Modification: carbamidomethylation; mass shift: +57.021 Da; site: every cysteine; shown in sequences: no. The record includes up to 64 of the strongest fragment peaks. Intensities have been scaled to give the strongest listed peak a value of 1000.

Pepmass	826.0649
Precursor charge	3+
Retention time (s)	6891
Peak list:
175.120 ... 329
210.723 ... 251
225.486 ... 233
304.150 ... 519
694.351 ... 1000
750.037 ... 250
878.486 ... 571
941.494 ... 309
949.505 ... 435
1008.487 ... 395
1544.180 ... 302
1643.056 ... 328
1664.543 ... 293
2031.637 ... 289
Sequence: HINFTTFFIDCMAALGLAYDR
Confidence in the match: high
Modifications: only the fixed ones | Chemical formula: C113H166N28O31S2 | Bonds covered: 5 of 20 | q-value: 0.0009 | Protein: Stearoyl-CoA desaturase (SCD, O00767) | Residues: 316-336 | Taxon: Homo sapiens | Precursor neutral mass: 2475.173 Da | Specificity: one end was not made by the enzyme | Order taken from the database: H1-F8, I9-M12, A14-L15, G16-D20
Annotation: 175.120 is y1; 694.351 is y6; 878.486 is y8; 949.505 is y9; 1008.487 is b8

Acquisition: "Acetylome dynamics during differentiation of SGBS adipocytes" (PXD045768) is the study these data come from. The sample is from Homo sapiens. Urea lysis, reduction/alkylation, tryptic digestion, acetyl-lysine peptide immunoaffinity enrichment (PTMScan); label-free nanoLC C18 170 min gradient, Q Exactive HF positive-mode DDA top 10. Sample details: strain: SGBS; material: differentiating adipocytes (cells); treatment: adipogenic differentiation; extract: acetyl-lysine immunoaffinity enriched peptides. Proteins were proteolysed with trypsin. Data were collected on Q Exactive HF.